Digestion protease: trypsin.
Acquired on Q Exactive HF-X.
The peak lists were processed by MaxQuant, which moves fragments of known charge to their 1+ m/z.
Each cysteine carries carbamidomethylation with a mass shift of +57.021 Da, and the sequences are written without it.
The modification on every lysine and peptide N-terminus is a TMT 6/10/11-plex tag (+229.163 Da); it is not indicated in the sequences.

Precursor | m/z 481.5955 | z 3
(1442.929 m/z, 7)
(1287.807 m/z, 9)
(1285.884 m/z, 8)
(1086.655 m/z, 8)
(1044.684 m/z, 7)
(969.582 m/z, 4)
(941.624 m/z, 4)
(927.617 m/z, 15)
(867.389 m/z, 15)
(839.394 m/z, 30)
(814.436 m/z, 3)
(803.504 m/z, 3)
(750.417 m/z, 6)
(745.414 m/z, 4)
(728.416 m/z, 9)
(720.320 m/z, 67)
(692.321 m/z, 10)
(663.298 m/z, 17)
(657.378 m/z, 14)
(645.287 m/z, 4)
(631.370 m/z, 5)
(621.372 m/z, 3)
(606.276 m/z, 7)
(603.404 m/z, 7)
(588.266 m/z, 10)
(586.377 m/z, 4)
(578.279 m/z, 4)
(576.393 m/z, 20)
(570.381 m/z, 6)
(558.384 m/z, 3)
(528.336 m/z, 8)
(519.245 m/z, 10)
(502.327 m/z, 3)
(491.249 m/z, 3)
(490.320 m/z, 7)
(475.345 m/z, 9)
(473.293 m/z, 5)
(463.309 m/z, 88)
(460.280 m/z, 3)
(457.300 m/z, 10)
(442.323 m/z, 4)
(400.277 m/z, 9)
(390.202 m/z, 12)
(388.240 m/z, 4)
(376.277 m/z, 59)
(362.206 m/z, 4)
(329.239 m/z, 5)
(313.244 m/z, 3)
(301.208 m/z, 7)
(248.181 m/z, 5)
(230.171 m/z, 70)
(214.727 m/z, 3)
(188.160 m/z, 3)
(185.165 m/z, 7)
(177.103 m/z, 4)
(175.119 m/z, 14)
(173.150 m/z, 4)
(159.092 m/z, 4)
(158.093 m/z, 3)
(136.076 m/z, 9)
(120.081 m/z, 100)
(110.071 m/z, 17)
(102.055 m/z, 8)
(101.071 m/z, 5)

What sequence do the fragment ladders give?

Given a precursor m/z of 481.5955 and a charge of 3+, the neutral mass equals 1441.765 Da.

Stepping through the y ions from the C-terminus, beginning from water plus a proton (19.018):
y1 376.277: +357.259 = K(+229.16)
y2 463.309: +87.032 = S
y3 576.393: +113.084 = L/I
Remaining mass between the last y ion and MH+: 866.38 = residues not identified by this step

b ladder, starting at 1.007 for a proton, read from the N-terminus:
b1 390.202: +389.195 = C(+57.02) with the terminal +229.16
b2 519.245: +129.043 = E
b3 606.276: +87.031 = S
b4 663.298: +57.022 = G
b5 720.320: +57.022 = G
b6 867.389: +147.069 = F
Mass difference, last b ion to MH+ minus H2O: 557.37 = residues not identified by this step

Calculated mass 1441.764 Da; matched peptide CESGGFLSK. Telling L from I takes more than these masses.

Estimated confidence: 99%
Peak assignments:
120.081 → immonium F
463.309 → y2
230.171 → whole tag
720.320 → b5
376.277 → y1
839.394 → a6
576.393 → y3
663.298 → b4
867.389 → b6
390.202 → b1
519.245 → b2
588.266 → b3-H2O
692.321 → a5
102.055 → immonium E
606.276 → b3
645.287 → b4-H2O
362.206 → a1
578.279 → a3
491.249 → a2
558.384 → y3-H2O